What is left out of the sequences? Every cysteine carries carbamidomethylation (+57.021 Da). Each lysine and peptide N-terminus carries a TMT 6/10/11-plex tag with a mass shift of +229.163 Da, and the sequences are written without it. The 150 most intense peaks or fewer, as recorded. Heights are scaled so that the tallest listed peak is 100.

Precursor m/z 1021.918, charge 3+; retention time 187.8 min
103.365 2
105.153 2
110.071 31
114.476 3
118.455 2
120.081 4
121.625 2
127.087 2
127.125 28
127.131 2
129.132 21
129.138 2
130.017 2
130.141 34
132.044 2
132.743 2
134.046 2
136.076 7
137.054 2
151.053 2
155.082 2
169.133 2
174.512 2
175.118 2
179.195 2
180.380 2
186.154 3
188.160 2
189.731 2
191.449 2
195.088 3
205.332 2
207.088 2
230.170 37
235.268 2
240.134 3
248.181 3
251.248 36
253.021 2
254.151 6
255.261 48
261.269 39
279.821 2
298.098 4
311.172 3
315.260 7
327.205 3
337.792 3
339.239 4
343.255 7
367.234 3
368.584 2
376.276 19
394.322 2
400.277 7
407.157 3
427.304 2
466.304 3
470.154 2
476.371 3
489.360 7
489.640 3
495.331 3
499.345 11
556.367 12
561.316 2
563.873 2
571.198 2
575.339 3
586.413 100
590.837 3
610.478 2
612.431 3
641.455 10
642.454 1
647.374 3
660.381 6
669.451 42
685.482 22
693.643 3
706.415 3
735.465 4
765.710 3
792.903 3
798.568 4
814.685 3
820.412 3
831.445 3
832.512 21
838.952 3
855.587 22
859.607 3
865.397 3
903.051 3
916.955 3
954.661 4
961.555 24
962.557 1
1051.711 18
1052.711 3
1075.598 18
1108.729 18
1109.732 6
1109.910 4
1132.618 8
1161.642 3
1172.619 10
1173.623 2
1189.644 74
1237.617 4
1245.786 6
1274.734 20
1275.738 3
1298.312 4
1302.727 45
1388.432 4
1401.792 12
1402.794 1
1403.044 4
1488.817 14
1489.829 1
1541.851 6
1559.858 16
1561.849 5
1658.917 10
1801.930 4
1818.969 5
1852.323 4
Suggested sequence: IGVGIYENGGIVSAVCHGPVGLVPLK - 99%
Matched intensity: 72% | Backbone bonds with an ion: 24 of 25 | Protein: DJ-1/PfpI domain-containing protein (MGAL_10B009790, A0A8B6DHR2) | Location: 138-163 | Measured neutral mass: 3062.732 Da | Residues whose order the peaks leave open: V15-C16
Ion assignments: 110.071 = imm. H, 127.087 = GP-CO internal, 127.125 = reporter, 127.131 = reporter, 129.132 = reporter, 129.138 = reporter, 130.141 = reporter, 136.076 = imm. Y, 155.082 = GP internal, 195.088 = HG internal, 230.170 = cleaved tag, 254.151 = GPV internal, 298.098 = CH internal, 311.172 = GPVG internal, 315.260 = a1, 327.205 = GVGI internal, 343.255 = b1, 367.234 = PVGL internal, 376.276 = y1, 400.277 = b2, 407.157 = YEN internal, 466.304 = PVGLV internal, 489.360 = y2, 499.345 = b3, 556.367 = b4, 586.413 = y3, 641.455 = a5, 642.454 = a5 iso1, 669.451 = b5, 685.482 = y4, 798.568 = y5, 832.512 = b6, 855.587 = y6, 954.661 = y7, 961.555 = b7, 962.557 = b7 iso1, 1051.711 = y8, 1052.711 = y8 iso1, 1075.598 = b8, 1108.729 = y9, 1109.732 = y9 iso1, 1132.618 = b9, 1161.642 = a10, 1172.619 = b10-NH3, 1173.623 = b10-NH3 iso1, 1189.644 = b10, 1245.786 = y10, 1274.734 = a11, 1275.738 = a11 iso1, 1302.727 = b11, 1401.792 = b12, 1402.794 = b12 iso1, 1488.817 = b13, 1489.829 = b13 iso1, 1541.851 = b14-H2O, 1559.858 = b14, 1801.930 = b16-NH3, 1818.969 = b16

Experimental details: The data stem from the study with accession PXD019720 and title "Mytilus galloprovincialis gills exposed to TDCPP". The sample comes from Mytilus galloprovincialis. Recorded for this sample: run type: fraction series; material: gills; mixed conditions: control, solvent control (acetone) and TDCPP 10 µg/L at 7 and 28 days; extract: high pH reversed-phase peptide fraction; fraction: fraction 8. Proteolysis: trypsin. The instrument was LTQ Orbitrap Elite.